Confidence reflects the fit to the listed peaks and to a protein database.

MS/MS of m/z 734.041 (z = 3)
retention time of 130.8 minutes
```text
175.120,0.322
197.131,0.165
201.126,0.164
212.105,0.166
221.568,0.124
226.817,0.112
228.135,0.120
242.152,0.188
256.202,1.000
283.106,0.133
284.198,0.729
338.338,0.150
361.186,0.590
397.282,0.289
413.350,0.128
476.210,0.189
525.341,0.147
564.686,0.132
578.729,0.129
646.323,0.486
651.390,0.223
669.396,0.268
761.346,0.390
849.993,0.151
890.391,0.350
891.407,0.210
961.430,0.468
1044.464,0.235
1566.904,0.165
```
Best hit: (cam)-IILQGSPVVQM(ox)AEDAVDGER
Confidence in the match: 0.60
Other contenders: (cam)-IILQGSP(ox)VVQMAEDAVDGER (confidence 0.10); other (confidence 0.30)
Same sequence; the site is what is uncertain.
Neutral mass: 2199.101 Da
Assigned peaks (top candidate):
y1	175.120
y3	361.186
y4	476.210
y6	646.323
y7	761.346
y8	890.391
y9	961.430
b2	284.198
b3	397.282
b4	525.341
b6	669.396
y10-CH4SO	1044.464
b6-H2O	651.390
a2	256.202
internal-PV	197.131
internal-VQ	228.135
internal-LQ	242.152

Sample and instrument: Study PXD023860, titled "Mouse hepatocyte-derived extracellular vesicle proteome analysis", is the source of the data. The origin of the sample is Mus musculus. Experimental condition: strain: AML12; material: extracellular vesicles from hepatocyte conditioned medium; genotype: wild type; medium: serum-free medium; time: 48 h conditioning; extract: ultracentrifugation EV pellet. Protease: trypsin. The measurements were made on Q Exactive.